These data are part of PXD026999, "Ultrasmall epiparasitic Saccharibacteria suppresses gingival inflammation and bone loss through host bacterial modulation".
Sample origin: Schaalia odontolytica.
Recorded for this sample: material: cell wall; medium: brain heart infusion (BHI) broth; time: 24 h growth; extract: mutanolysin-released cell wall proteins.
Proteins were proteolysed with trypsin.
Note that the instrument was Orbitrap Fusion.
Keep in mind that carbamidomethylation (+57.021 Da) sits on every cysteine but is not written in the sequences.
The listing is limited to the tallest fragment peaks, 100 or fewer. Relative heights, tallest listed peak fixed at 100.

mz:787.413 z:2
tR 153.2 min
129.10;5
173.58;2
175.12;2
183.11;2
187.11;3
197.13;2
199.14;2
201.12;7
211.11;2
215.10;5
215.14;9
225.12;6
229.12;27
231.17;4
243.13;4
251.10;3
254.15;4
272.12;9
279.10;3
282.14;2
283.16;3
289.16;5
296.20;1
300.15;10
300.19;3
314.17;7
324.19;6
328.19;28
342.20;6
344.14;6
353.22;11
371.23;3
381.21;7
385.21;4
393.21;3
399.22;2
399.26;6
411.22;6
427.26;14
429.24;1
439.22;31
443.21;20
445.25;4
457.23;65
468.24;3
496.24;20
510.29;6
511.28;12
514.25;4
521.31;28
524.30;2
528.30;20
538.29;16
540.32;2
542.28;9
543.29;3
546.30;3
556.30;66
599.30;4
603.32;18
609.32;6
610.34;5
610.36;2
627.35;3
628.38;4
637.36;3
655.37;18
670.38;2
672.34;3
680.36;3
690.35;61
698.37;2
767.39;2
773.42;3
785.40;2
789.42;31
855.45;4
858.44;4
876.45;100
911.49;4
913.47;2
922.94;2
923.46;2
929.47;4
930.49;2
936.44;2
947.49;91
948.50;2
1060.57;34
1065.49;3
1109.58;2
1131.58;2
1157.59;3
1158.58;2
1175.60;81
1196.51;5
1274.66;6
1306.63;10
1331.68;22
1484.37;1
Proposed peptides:
  ELGVDLASVSGTGVGGR: 0.99
Theoretical neutral mass: 1572.8107 Da
Observed mass: 1572.811 Da
Fragment assignments: 175.12 = y_1 +R; 289.16 = y_3 +GG; 445.25 = y_5 +GV; 546.30 = y_6 +T; 603.32 = y_7 +G; 690.35 = y_8 +S; 789.42 = y_9 +V; 876.45 = y_10 +S; 947.49 = y_11 +A; 1060.57 = y_12 +L; 1175.60 = y_13 +D; 1274.66 = y_14 +V; 1331.68 = y_15 +G; 243.13 = b_2 +EL; 300.15 = b_3 +G; 514.25 = b_5 +VD; 698.37 = b_7 +LA; 785.40 = b_8 +S; 672.34 = y_8-18; 858.44 = y_10-18; 929.47 = y_11-18; 1157.59 = y_13-18; 1158.58 = y_13-17; 225.12 = b_2-18; 282.14 = b_3-18; 381.21 = b_4-18; 496.24 = b_5-18; 609.32 = b_6-18; 680.36 = b_7-18; 767.39 = b_8-18; 215.14 = a_2; 670.38 = a_7; 187.11 = internal SV; 201.12 = internal DL-28; 215.10 = internal VD; 229.12 = internal DL; 272.12 = internal GVD; 328.19 = internal VDL; 371.23 = internal LASV; 385.21 = internal LGVD